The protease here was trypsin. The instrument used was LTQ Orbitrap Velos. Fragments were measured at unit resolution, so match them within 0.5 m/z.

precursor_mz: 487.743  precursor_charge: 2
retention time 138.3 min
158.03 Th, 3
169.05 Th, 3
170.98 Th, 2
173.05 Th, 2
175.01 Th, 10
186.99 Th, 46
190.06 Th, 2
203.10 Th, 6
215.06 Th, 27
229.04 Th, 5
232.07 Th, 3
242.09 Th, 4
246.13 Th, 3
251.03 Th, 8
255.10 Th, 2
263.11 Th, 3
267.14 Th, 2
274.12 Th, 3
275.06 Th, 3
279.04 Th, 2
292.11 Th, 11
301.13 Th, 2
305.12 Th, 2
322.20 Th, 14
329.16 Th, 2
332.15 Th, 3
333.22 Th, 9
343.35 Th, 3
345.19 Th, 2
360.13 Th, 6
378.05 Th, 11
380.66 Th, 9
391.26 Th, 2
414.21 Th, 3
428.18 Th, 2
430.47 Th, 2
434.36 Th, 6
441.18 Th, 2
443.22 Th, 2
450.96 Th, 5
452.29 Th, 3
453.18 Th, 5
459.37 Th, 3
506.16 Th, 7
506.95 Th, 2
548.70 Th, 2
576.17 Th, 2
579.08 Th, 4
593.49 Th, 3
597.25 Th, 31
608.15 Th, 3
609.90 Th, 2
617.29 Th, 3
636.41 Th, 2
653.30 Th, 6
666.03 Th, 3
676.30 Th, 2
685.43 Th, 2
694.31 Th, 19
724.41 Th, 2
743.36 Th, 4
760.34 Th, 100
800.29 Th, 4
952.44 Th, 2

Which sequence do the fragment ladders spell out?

The 2+ precursor at m/z 487.743 corresponds to a neutral mass of 973.471 Da.

y series, read from the C-terminus, beginning at water plus a proton (19.018):
y1 175.01: +155.99 = R
y2 322.20: +147.19 = F
y4 597.25: +275.05 = maybe C(+57.02) + D, or F + K/Q, or K/Q + M(+15.99); order not shown
y5 760.34: +163.09 = Y
Taking the last y ion from MH+ leaves 214.14 = maybe D + V, or L/I + T; order not shown

The b series is read from the N-terminus and starts from a proton (1.007):
b2 215.06: +214.05 = maybe D + V, or L/I + T; order not shown
b3 378.05: +162.99 = Y
b4 506.16: +128.11 = K/Q
b5 653.30: +147.14 = F
b6 800.29: +146.99 = F
From the last b ion to the whole peptide (MH+ - H2O): 156.18 = R

What the steps support is [gap 214.05]Y(K/Q)FFR; they leave the rest open.

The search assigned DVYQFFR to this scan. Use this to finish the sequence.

214.05: DV, 214.095 by calculation
The peptide's calculated mass is 973.466 Da.

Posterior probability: 99%
Labelled peaks:
158.03 → y1-NH3
175.01 → y1
186.99 → a2
215.06 → b2
305.12 → y2-NH3
322.20 → y2
360.13 → b3-H2O
378.05 → b3
380.66 → y5++
506.16 → b4
597.25 → y4
653.30 → b5
743.36 → y5-NH3
760.34 → y5
800.29 → b6